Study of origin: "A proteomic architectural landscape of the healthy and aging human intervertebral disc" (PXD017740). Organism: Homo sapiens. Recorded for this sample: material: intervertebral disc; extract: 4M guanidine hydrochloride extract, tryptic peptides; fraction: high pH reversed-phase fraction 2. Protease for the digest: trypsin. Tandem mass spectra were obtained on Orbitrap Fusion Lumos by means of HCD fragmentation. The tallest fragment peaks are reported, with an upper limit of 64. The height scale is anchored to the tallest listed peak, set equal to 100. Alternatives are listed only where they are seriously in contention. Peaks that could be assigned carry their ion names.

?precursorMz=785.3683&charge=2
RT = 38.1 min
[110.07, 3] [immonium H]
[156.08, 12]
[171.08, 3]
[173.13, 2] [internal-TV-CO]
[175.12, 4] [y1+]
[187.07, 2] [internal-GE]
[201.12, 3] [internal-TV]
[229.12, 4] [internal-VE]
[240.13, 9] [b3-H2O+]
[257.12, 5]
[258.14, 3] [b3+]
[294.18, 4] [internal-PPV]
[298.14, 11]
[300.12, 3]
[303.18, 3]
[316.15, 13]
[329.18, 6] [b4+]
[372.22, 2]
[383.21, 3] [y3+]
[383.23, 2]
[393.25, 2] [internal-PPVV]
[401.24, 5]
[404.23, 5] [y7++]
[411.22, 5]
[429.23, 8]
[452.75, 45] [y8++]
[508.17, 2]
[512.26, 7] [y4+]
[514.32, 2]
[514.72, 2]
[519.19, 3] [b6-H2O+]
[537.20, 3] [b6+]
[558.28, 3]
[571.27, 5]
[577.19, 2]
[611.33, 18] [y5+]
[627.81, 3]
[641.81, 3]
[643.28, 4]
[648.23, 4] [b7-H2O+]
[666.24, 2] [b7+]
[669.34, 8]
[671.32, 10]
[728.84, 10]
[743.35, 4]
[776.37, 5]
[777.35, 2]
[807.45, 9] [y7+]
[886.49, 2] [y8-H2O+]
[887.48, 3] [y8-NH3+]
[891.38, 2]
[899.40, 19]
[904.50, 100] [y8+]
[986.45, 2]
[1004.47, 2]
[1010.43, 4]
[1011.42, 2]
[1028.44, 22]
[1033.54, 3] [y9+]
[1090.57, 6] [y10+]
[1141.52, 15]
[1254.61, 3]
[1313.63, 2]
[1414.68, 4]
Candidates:
  GTVAC(triox)GEPPVVEHAR (high, 90%)
Calculated mass: 1568.7253 Da | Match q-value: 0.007 | Protein match: Aggrecan core protein (ACAN, P16112) | Position in protein: 2443-2457 | Residues whose order the peaks leave open: G1-V3, P9-V10, H13-A14